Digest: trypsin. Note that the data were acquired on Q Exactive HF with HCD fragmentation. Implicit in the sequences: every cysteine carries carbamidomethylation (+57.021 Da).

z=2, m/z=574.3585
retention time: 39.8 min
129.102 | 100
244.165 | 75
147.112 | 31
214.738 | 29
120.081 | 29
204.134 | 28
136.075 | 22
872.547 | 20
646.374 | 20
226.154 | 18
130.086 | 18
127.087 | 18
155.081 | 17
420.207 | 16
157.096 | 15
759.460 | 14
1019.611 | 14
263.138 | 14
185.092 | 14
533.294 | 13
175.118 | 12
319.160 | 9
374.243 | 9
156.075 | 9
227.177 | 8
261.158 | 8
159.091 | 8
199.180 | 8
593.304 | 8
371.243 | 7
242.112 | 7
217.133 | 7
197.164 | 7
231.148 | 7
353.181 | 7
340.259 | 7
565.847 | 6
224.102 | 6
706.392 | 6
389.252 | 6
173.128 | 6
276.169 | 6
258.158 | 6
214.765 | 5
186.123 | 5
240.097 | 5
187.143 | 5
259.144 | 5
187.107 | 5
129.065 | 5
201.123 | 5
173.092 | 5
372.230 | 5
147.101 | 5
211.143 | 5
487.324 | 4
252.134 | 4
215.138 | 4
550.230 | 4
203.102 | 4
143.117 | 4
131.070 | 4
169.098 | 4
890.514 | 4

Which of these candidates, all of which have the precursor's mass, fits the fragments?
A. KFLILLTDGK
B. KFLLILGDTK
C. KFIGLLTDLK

The answer is A.

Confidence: confident, 99%
Peak annotations: 147.11 = y1+; 204.13 = y2+; 319.16 = y3+; 420.21 = y4+; 533.29 = y5+; 646.37 = y6+; 759.46 = y7+; 872.55 = y8+; 1019.61 = y9+; 276.17 = b2+; 389.25 = b3+; 129.10 = y1-H2O+; 130.09 = y1-NH3+; 186.12 = y2-H2O+; 187.11 = y2-NH3+; 258.16 = b2-H2O+; 259.14 = b2-NH3+; 371.24 = b3-H2O+; 372.23 = b3-NH3+; 565.85 = prec-NH3++; 340.26 = LIL internal; 374.24 = FLI internal; 487.32 = FLIL internal; 120.08 = immonium F